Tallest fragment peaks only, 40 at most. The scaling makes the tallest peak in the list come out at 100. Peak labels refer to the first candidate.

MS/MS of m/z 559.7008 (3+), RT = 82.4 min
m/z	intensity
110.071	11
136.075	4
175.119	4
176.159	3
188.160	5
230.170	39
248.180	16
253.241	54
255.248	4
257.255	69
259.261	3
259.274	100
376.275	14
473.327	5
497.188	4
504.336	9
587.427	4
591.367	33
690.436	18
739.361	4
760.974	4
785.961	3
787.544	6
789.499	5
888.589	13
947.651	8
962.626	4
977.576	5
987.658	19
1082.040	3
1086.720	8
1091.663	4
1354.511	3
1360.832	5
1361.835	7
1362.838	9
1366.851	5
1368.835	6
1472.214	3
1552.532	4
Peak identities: 376.28 (y1), 504.34 (y2), 591.37 (y3), 690.44 (y4), 789.50 (y5), 977.58 (y7), 587.43 (b1), 787.54 (b3), 888.59 (b4), 987.66 (b5), 1086.72 (b6), 230.17 (whole tag)
Sequence: (+229.16)-K(+229.16)LSTVVSQK(+229.16)
Assignment confidence: 0.99
Alternatives: n/a
Calculated mass: 1676.0805 Da; Precursor error: +0.0 ppm; Matched intensity: 33%; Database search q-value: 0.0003; From protein: Signal recognition particle 14 kDa protein (MGAL_10B002753, A0A8B6H5C9); Location: 63-71; Taxon: Mytilus galloprovincialis; Measured neutral mass: 1676.081 Da; Residues whose order the peaks leave open: none

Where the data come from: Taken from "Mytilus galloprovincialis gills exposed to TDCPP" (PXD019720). The sample analysed here came from Mytilus galloprovincialis. Sample conditions: run type: fraction series; material: gills; mixed conditions: control, solvent control (acetone) and TDCPP 10 µg/L at 7 and 28 days; extract: high pH reversed-phase peptide fraction; fraction: fraction 8. Digestion: trypsin. Which instrument? LTQ Orbitrap Elite.